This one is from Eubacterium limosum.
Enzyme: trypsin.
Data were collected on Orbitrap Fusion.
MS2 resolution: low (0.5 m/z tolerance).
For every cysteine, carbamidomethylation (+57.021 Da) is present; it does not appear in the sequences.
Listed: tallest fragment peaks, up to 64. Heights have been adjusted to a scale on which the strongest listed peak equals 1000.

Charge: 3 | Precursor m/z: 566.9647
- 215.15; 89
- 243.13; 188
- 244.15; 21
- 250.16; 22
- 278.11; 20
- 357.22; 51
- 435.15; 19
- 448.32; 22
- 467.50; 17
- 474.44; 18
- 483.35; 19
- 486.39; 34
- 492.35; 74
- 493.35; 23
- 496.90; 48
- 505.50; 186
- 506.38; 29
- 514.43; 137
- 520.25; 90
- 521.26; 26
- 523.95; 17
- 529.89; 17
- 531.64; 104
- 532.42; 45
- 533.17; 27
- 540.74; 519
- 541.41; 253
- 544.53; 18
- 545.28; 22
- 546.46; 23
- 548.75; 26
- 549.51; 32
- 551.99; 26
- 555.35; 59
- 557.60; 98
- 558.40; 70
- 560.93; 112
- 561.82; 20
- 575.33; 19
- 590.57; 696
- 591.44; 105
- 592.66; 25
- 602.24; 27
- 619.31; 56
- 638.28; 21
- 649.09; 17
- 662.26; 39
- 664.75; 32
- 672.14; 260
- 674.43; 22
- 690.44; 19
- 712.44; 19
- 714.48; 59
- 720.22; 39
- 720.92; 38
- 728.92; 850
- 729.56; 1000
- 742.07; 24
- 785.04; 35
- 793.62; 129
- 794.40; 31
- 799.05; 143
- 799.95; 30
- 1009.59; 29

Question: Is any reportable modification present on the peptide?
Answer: Modifications to report: none.

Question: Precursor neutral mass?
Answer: M = (m/z − 1.00728) × 3 = 1697.872 Da.

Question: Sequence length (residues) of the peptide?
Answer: 15 residues in total.

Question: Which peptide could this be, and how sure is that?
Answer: LENYVAPSLTHAQQK
Conf.: high
Next best: none found

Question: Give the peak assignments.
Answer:
y9	1009.59
y9++	505.50
y10++	540.74
y11++	590.57
y12++	672.14
y13++	728.92
y14++	793.62
b2	243.13
b3	357.22
b4	520.25
b5	619.31
a2	215.15
p-H2O+++	560.93
b4 13C	521.26

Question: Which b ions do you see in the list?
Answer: b2, b3, b4 and b5.

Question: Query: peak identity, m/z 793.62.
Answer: That's y14++ at m/z 793.62, in other words the last 14 residues (ENYVAPSLTHAQQK), charge 2+.

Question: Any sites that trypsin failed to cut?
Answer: Zero.

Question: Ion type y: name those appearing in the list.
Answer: y9, y10, y11, y12, y13 and y14.